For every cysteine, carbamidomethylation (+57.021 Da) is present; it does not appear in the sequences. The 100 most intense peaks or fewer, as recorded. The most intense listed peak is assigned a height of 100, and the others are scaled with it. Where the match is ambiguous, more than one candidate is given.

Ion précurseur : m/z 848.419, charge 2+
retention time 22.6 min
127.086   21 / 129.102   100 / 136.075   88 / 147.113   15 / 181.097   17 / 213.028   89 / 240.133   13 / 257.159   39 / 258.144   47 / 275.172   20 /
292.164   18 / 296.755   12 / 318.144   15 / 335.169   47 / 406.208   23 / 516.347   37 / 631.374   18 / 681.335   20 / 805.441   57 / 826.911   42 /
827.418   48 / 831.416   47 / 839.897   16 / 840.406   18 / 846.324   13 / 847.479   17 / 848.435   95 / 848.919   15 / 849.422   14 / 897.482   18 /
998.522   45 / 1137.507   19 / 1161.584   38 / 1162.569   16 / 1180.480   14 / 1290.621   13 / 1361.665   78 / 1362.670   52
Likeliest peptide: YK(carb)AEYTHEDLKQK
Assignment confidence: 0.90
Alternative assignments: none in contention
Elemental formula: C75H114N20O25; Matched intensity: 58%; Protein's organism: Dreissena polymorpha
Identified fragments: y1-H2O (129.102); imm(Y) (136.075); y11 (1361.665); y11 13C (1362.670); b2 (335.169); y2-NH3 (258.144); y8 (998.522); y2-H2O (257.159); y9 (1161.584); y4 (516.347); b3 (406.208); y2 (275.172); y11(2+) (681.335); prec-NH3(2+) 13C (840.406); y7 (897.482); y5 (631.374); prec-NH3(2+) (839.897); y1 (147.113); b2-NH3 (318.144); b9 (1180.480); y10 (1290.621)

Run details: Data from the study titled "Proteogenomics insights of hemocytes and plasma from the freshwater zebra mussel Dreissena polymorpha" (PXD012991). The sample was prepared from Dreissena polymorpha. The enzyme used for digestion was trypsin. The instrument in this experiment was Q Exactive.